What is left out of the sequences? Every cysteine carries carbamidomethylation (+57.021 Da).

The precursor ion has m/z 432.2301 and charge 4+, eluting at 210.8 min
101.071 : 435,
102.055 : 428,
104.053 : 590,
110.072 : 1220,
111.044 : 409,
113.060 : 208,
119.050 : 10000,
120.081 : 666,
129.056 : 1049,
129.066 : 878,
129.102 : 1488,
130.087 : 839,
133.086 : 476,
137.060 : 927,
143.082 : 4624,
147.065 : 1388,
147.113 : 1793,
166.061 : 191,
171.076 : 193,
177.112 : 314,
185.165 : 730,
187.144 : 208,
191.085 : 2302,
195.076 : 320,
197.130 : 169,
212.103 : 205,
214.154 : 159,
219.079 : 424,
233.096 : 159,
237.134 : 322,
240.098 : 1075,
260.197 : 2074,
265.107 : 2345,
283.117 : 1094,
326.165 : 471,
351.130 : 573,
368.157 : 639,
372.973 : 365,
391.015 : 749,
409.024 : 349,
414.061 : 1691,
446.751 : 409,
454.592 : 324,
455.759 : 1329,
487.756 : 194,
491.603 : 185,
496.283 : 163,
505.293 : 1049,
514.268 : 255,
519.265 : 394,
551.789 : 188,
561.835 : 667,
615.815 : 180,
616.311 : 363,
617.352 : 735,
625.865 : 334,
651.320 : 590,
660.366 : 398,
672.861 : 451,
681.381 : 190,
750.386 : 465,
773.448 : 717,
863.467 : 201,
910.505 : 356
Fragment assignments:
ion	m/z
y1 +K	147.113
y2 +I	260.197
y5 +ERD	660.366
y6 +L	773.448
y7 +H	910.505
y7²⁺	455.759
y8²⁺ +V	505.293
y9²⁺ +I	561.835
y10²⁺ +Q	625.865
b2 +SM	219.079
y1-H2O	129.102
y1-NH3	130.087
y7-H2O²⁺	446.751
y8-H2O²⁺	496.283
y10-NH3²⁺	617.352
y11-NH3²⁺	681.381
a2	191.085
imm(Q)	101.071
imm(E)	102.055
imm(M)	104.053
imm(H)	110.072
Suggested sequence: SMEQQIVHLERDIK (almost certain, 99%)
Formula: C73H124N22O24S | Matched intensity: 33% | From protein: Protein diaphanous homolog 2 (DIAPH2, O60879) | Species: Homo sapiens | Order not shown by the fragments: S1-M2, E3-Q4, E10-D12

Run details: Species of origin: Homo sapiens. Conditions of this sample: material: colorectal tissue, microdissected cells (FFPE); clinical group: adenoma. Fragmentation: HCD.